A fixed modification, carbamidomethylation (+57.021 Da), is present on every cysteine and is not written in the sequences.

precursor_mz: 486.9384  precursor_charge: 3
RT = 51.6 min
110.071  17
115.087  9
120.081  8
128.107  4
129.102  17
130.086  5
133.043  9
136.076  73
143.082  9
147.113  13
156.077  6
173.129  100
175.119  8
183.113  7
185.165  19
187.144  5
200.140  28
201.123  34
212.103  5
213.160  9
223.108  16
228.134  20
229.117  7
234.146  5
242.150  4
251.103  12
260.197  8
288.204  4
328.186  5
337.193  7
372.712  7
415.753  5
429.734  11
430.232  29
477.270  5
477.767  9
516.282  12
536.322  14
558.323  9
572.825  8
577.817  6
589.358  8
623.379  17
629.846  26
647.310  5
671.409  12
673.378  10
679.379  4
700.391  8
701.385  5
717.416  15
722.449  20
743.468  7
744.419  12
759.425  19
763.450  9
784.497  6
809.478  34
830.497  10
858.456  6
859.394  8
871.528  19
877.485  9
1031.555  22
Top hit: TVNLCSILKPGEK - secure
Precursor mass error: +1.5 ppm | Intensity explained: 38% | Organism: Mus musculus | Observed mass: 1457.793 Da | Residues whose order the peaks leave open: P10-E12
Annotation: y1-H2O (129.102); y1-NH3 (130.086); imm. C(cam) (133.043); y1 (147.113); a2 (173.129); b2-H2O (183.113); b2 (201.123); y4 (430.232); y9^2 (516.282); y5 (558.323); y10^2 (572.825); y11^2 (629.846); y6 (671.409); y12^2 (679.379); y7 (784.497); y8 (871.528); y9 (1031.555)

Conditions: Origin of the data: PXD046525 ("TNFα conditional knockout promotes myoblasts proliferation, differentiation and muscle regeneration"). The sample under study is from Mus musculus. Recorded for this sample: material: primary myoblasts; genotype: floxed control (Tnf flox); time: 2 days differentiation; extract: nuclear protein fraction. Proteins were proteolysed with trypsin. The fragmentation method was HCD, and the measurements were made on Orbitrap Exploris 480.